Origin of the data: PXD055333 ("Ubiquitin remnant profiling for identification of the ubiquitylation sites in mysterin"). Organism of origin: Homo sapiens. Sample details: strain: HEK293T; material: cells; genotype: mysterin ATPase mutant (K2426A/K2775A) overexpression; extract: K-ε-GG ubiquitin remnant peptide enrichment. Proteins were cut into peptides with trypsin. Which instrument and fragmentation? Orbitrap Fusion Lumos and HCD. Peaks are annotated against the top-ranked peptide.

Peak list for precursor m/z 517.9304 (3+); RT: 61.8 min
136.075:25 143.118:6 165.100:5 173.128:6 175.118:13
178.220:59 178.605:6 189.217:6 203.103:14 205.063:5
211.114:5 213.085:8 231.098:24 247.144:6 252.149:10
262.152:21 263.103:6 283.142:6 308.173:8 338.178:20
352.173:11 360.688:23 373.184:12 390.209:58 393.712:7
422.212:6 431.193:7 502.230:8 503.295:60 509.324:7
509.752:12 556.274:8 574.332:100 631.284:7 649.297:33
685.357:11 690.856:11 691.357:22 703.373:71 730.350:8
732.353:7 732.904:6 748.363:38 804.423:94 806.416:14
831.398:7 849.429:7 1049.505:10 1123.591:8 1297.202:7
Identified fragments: 175.12 y1+; 262.15 y2+; 390.21 y3+; 503.30 y4+; 252.15 y4++; 574.33 y5+; 703.37 y6+; 804.42 y7+; 502.23 b4+; 649.30 b5+; 748.36 b6+; 1049.51 b9+; 373.18 y3-NH3+; 685.36 y6-H2O+; 393.71 y7-H2O++; 631.28 b5-H2O+; 730.35 b6-H2O+; 831.40 b7-H2O+; 203.10 internal TE-CO; 231.10 internal TE; 247.14 internal FV; 263.10 internal DF
Plausible peptides:
  SGK(+114.04)DFVTEALQSR	99%
Modified residues: a diglycine remnant of ubiquitin on K3
Formula: C65H106N20O24
Monoisotopic mass: 1550.7689 Da
Precursor mass error: +0.3 ppm
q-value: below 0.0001
From protein: Phosphomevalonate kinase (PMVK, Q15126)
Location: 20-32
Residues whose order the peaks leave open: S1-D4